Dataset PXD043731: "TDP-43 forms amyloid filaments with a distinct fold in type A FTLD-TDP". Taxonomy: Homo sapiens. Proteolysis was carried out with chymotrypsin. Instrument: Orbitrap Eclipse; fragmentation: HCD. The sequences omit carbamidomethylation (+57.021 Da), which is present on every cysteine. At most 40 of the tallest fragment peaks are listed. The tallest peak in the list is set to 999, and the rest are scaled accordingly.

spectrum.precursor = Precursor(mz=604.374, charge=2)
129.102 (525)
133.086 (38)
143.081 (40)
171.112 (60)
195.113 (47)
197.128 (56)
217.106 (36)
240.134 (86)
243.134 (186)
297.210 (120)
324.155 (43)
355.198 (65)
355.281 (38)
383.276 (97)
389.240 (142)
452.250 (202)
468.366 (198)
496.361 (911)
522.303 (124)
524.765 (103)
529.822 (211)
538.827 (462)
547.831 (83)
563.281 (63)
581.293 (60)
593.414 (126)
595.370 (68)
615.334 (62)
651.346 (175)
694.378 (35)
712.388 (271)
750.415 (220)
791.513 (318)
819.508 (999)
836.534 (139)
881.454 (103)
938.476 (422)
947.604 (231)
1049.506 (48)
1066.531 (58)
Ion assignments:
195.113,internal-PP
243.134,y(2)-H2O
297.210,b(5)++
324.155,internal-PPE
355.198,internal-PEK
355.281,a(3)
383.276,b(3)
389.240,y(3)
452.250,internal-PPEK
468.366,a(4)
496.361,b(4)
529.822,b(9)-H2O++
538.827,b(9)++
581.293,internal-PPEKE
593.414,b(5)
595.370,p-H2O++
615.334,y(5)
694.378,y(6)-H2O
712.388,y(6)
791.513,a(7)
819.508,b(7)
947.604,b(8)
Possible identities:
  RIILPPEKEL 0.99
Modifications: none
Formula: C56H98N14O15
Calculated mass: 1206.7336 Da
Explained intensity: 67%
Bond coverage: 6 of 9
Organism: Homo sapiens
Order not fixed by the main ion series: R1-I3, P6-E7